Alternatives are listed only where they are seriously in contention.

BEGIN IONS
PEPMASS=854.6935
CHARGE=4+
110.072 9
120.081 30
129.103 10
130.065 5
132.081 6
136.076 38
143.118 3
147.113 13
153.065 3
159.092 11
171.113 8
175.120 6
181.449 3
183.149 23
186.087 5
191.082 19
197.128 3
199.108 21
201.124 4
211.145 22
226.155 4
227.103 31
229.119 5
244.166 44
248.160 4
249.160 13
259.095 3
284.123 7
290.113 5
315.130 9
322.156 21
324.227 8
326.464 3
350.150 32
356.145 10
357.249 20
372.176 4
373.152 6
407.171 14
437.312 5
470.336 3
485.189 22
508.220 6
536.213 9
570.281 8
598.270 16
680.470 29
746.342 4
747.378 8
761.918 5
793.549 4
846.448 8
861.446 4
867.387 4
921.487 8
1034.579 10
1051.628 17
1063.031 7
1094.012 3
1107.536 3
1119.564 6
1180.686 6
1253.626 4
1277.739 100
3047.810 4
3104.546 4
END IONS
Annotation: H immonium (110.072); y(1)-H2O (129.103); Y immonium (136.076); AV-CO internal (143.118); y(1) (147.113); W immonium (159.092); AV internal (171.113); PI-CO internal (183.149); PV internal (197.128); EP-CO internal (199.108); PI internal (211.145); y(2)-H2O (226.155); EP internal (227.103); y(2) (244.166); GEP internal (284.123); a(2) (322.156); LPL internal (324.227); b(2) (350.150); PEE internal (356.145); y(3) (357.249); EEL internal (372.176); WGE internal (373.152); b(3) (407.171); LPLI internal (437.312); y(4) (470.336); PEEE internal (485.189); a(4) (508.220); b(4) (536.213); PEEEL internal (598.270); y(6) (680.470); y(7) (793.549); y(10) (1180.686); y(11) (1277.739)
Rank 1: YWGEPIPVIHWEDGTSTAVPEEELPLILPK [90%]
Formula: C161H239N35O47 | Mass error: +1.8 ppm | Share of listed intensity explained: 71% | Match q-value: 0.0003 | From protein: Leucine--tRNA ligase (leuS, P36430) | Residues: 422-451 | Taxon: Bacillus subtilis | Measured neutral mass: 3414.745 Da | Order not shown by the fragments: Y1-W2, P5-V19, P25-L26

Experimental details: The material is from Bacillus subtilis subsp. subtilis str. 168. Conditions of this sample: strain: 168. The digest was prepared with trypsin. Mass spectrometer: Q Exactive.